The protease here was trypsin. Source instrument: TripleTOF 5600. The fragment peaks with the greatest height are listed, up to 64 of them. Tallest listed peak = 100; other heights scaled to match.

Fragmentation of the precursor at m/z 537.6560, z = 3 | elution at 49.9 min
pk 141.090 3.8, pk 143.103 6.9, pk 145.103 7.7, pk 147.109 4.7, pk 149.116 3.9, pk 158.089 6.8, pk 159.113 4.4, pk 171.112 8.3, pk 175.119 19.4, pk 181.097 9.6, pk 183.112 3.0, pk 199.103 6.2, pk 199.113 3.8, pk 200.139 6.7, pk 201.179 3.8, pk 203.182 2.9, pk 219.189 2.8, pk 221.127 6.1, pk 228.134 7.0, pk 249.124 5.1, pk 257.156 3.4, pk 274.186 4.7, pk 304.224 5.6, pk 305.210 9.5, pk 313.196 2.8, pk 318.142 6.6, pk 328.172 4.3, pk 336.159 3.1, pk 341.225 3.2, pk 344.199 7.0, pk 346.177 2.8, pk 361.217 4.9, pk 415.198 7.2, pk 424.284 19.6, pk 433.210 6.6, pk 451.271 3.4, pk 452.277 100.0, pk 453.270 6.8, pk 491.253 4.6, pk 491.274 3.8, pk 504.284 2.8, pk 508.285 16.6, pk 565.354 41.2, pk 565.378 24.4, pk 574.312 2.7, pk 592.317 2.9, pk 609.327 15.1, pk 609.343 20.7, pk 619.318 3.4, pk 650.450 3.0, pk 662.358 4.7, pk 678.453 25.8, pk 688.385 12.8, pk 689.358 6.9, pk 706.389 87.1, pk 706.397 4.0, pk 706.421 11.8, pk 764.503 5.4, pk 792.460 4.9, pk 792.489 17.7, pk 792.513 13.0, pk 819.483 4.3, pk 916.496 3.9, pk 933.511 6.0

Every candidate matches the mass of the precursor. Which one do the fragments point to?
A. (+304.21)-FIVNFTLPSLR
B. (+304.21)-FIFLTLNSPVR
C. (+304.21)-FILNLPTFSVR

C; (+304.21)-FILNLPTFSVR. Match counts for b and y ions: 3 for A, 4 for B and 12 for C.

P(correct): 0.99
Annotated peaks: 175.119 = y1; 200.139 = LN-CO internal; 221.127 = TF-CO internal; 228.134 = LN internal; 249.124 = TF internal; 257.156 = y2-NH3; 274.186 = y2; 305.210 = tag ion; 344.199 = y3-NH3; 346.177 = PTF internal; 361.217 = y3; 424.284 = a1; 433.210 = PTFS internal; 452.277 = b1; 491.253 = y4-NH3; 508.285 = y4; 565.354 = b2; 592.317 = y5-NH3; 609.343 = y5; 650.450 = a3; 678.453 = b3; 688.385 = y6-H2O; 689.358 = y6-NH3; 706.389 = y6; 792.489 = b4; 819.483 = y7; 916.496 = y8-NH3; 933.511 = y8